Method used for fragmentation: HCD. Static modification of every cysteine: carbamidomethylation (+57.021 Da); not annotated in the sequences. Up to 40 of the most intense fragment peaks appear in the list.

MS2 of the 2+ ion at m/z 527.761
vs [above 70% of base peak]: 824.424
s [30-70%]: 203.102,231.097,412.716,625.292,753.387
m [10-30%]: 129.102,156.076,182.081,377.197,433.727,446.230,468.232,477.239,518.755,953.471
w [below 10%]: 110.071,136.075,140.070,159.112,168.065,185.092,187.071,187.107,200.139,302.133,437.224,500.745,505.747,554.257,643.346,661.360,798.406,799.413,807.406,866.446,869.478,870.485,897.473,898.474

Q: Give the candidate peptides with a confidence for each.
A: TEAKARESY
Confidence: 90%

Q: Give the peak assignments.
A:
136.075 immonium Y
182.081 y(1)
200.139 AK internal
203.102 a(2)
231.097 b(2)
302.133 b(3)
377.197 y(6)(2+)
412.716 y(7)(2+)
437.224 b(8)(2+)
468.232 y(8)-H2O(2+)
477.239 y(8)(2+)
518.755 prec-H2O(2+)
554.257 y(4)
625.292 y(5)
753.387 y(6)
807.406 y(7)-NH3
824.424 y(7)
953.471 y(8)

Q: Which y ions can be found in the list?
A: y1, y4, y5, y6, y7 and y8.